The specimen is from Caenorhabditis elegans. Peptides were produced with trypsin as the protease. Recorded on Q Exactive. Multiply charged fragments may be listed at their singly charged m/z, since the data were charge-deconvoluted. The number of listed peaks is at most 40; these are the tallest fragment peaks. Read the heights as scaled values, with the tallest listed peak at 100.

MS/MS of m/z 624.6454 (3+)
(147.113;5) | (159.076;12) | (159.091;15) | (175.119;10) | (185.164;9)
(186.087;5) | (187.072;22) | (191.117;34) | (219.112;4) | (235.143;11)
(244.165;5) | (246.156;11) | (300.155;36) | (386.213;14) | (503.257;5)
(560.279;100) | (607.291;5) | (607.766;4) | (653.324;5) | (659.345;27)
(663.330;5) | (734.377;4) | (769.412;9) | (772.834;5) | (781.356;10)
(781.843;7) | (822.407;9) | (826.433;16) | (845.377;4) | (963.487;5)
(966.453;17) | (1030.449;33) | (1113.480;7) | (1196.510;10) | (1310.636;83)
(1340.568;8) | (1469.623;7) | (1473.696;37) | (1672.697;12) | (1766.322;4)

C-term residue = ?
Arginine, written R.

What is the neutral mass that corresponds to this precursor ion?
1870.914 Da, obtained as 3 × (m/z − 1.00728).

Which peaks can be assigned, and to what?
y1 175.12; y3 386.21; y6 769.41; y7 826.43; y8 963.49; y10²⁺ 607.29; y11 1310.64; y12 1473.70; b2 187.07; b3 300.16; b6 659.35; a2 159.08

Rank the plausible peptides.
GELVYPSYHGHFVPNR
Confidence: 0.99

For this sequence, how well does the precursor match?
Expected m/z 624.6444; deviation +1.5 ppm.

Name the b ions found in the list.
b2, b3 and b6.

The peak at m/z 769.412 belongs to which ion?
m/z 769.412 is due to y6, that is, the last 6 residues (HFVPNR), charge 1+.